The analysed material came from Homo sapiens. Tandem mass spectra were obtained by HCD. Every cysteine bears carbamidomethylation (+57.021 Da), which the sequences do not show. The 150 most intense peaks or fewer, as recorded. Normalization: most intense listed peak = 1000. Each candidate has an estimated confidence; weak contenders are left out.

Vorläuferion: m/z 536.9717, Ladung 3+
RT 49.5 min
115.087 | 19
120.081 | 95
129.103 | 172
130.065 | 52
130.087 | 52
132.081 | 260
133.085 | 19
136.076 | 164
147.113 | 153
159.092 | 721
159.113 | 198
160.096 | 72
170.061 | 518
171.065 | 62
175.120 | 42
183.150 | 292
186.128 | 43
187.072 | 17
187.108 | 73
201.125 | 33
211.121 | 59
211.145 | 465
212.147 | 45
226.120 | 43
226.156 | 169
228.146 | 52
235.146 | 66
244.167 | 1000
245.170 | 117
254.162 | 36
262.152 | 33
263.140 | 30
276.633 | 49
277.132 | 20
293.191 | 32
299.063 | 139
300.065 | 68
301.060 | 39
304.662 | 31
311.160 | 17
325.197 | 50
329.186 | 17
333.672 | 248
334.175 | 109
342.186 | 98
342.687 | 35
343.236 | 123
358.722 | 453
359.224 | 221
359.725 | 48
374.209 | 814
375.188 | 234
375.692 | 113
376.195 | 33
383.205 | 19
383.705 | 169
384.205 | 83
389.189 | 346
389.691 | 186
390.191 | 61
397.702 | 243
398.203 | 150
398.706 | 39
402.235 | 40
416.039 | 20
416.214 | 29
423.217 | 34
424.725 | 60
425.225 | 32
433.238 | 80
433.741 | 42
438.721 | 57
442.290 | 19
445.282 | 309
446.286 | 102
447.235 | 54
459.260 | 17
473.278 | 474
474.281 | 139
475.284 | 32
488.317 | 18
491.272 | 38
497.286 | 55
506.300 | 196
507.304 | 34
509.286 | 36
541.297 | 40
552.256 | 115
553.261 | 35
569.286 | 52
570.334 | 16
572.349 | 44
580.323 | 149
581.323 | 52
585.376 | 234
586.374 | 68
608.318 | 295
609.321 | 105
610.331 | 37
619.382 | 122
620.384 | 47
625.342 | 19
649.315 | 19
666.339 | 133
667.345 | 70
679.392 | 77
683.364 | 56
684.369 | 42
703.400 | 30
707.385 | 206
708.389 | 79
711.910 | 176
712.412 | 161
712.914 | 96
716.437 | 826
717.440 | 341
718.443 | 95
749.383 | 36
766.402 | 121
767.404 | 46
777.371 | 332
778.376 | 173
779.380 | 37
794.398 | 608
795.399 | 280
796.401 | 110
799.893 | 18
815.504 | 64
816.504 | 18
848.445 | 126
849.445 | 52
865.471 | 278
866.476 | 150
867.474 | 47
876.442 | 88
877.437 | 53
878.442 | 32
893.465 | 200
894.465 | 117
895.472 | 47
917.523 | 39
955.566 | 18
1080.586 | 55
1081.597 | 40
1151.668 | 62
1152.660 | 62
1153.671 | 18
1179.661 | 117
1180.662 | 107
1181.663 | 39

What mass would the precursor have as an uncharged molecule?
Taking the proton mass 1.00728 off the m/z and then multiplying by 3 gives 1607.893 Da.

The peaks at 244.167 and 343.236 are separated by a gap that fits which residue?
gap=99.069; residue=valine (V); residue mass=99.068

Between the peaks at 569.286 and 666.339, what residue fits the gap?
A residue mass of 97.053, that of proline (P), matches the observed gap of 97.053.

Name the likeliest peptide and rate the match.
{"WPREPQVPLYVPK": "99%"}

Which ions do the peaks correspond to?
ion	m/z
y1-H2O	129.10
y1-NH3	130.09
imm. Y	136.08
y1	147.11
imm. W	159.09
imm. W isotope	160.10
internal-PL-CO	183.15
internal-PL	211.15
internal-PL isotope	212.15
internal-PQ	226.12
y2-H2O	226.16
internal-YV-CO	235.15
y2	244.17
y2 isotope	245.17
internal-PR	254.16
internal-YV	263.14
b4-NH3^2+	276.63
b4-NH3^2+ isotope	277.13
b5^2+	333.67
b5^2+ isotope	334.18
y3	343.24
y6^2+	358.72
y6^2+ isotope	359.22
y6^2+ 2nd isotope	359.73
internal-PLY	374.21
internal-PRE	383.21
b6-NH3^2+	389.19
b6-NH3^2+ isotope	389.69
b6-NH3^2+ 2nd isotope	390.19
b6^2+	397.70
b6^2+ isotope	398.20
b6^2+ 2nd isotope	398.71
b3-NH3	423.22
b7-NH3^2+	438.72
b7^2+	447.24
internal-VPLY	473.28
internal-VPLY isotope	474.28
internal-VPLY 2nd isotope	475.28
y4	506.30
y4 isotope	507.30
b4-NH3	552.26
b4-NH3 isotope	553.26
b4	569.29
internal-PLYVP	570.33
internal-PREPQ	608.32
internal-PREPQ isotope	609.32
y5	619.38
y5 isotope	620.38
b5-NH3	649.32
b5	666.34
b5 isotope	667.35
y12-NH3^2+	703.40
internal-PREPQV	707.39
internal-PREPQV isotope	708.39
y12^2+	711.91
y12^2+ isotope	712.41
y12^2+ 2nd isotope	712.91
y6	716.44
y6 isotope	717.44
y6 2nd isotope	718.44
a6	766.40
a6 isotope	767.40
b6-NH3	777.37
b6-NH3 isotope	778.38
b6-NH3 2nd isotope	779.38
b6	794.40
b6 isotope	795.40
b6 2nd isotope	796.40
y7	815.50
y7 isotope	816.50
a7	865.47
a7 isotope	866.48
a7 2nd isotope	867.47
b7-NH3	876.44
b7-NH3 isotope	877.44
b7-NH3 2nd isotope	878.44
b7	893.47
b7 isotope	894.47
b7 2nd isotope	895.47

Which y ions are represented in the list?
y1, y2, y3, y4, y5, y6, y7 and y12.